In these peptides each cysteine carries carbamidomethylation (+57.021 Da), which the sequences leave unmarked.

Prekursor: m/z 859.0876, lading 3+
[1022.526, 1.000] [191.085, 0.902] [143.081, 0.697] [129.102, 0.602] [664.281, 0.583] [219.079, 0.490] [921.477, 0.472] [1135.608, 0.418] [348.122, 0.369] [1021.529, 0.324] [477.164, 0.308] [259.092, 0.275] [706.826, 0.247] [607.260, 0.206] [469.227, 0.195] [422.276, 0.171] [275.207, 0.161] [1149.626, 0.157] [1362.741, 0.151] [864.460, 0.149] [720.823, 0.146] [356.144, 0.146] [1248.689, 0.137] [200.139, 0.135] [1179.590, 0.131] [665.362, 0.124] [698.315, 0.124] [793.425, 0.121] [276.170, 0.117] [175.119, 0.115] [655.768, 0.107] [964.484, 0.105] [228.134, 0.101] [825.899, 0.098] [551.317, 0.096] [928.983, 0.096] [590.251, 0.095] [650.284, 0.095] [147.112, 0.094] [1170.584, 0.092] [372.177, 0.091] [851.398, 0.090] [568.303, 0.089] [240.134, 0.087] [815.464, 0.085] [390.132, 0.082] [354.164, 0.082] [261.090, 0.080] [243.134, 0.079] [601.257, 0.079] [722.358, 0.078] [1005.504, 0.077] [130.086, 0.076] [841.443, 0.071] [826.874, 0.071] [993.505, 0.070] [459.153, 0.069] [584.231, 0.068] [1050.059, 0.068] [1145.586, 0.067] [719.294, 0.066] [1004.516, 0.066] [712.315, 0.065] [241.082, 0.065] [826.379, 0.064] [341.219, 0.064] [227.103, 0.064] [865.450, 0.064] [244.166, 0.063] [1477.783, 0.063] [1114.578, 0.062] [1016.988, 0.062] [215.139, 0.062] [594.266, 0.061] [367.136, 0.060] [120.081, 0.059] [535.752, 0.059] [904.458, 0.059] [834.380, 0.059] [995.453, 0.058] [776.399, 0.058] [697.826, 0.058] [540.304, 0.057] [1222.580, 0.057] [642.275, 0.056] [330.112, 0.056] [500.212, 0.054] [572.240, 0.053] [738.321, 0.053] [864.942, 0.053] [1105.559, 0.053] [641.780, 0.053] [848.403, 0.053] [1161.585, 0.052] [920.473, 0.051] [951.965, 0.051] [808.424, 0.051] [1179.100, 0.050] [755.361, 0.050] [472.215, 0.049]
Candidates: {"SMEELEKNHDNLLTGAQNEFKK": 0.99}
PTMs: none; Formula: C109H175N31O39S; Calculated monoisotopic mass: 2574.2384 Da; Protein's organism: Homo sapiens
Peak annotations: 120.081 = Imm-F | 129.102 = y1-H2O | 130.086 = y1-NH3 | 147.112 = y1 | 191.085 = a2 | 200.139 = int. NL-CO | 215.139 = int. LT | 219.079 = b2 | 228.134 = int. NL | 241.082 = int. EE-H2O | 243.134 = int. EL | 259.092 = int. EE | 261.090 = int. ME | 275.207 = y2 | 276.170 = int. FK | 330.112 = b3-H2O | 341.219 = int. NLL | 348.122 = b3 | 354.164 = int. EEL-H2O | 367.136 = int. NHD | 372.177 = int. EEL | 390.132 = int. MEE | 422.276 = y3 | 459.153 = b4-H2O | 472.215 = b8-H2O++ | 477.164 = b4 | 551.317 = y4 | 568.303 = y10++ | 572.240 = b5-H2O | 590.251 = b5 | 607.260 = b10++ | 655.768 = b11-NH3++ | 664.281 = b11++ | 665.362 = y5 | 712.315 = b12-NH3++ | 719.294 = b6 | 720.823 = b12++ | 776.399 = y6-NH3 | 793.425 = y6 | 864.460 = y7 | 864.942 = y15++ | 865.450 = y15++ iso1 | 904.458 = y8-NH3 | 920.473 = y16-NH3++ | 921.477 = y8 | 928.983 = y16++ | 993.505 = y17++ | 1004.516 = y9-H2O | 1005.504 = y9-NH3 | 1022.526 = y9 | 1105.559 = y19-H2O++ | 1135.608 = y10 | 1170.584 = y20-NH3++ | 1179.100 = y20++ | 1248.689 = y11 | 1362.741 = y12

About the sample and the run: The sample derives from Homo sapiens. Sample details: clinical group: histologically normal; time: fetal; material: ovary; extract: basic reversed-phase peptide fractionation; method: basic reversed-phase fractionation, LTQ Orbitrap Elite; fraction: 06. The peptides result from digestion with trypsin. Fragmentation type: HCD.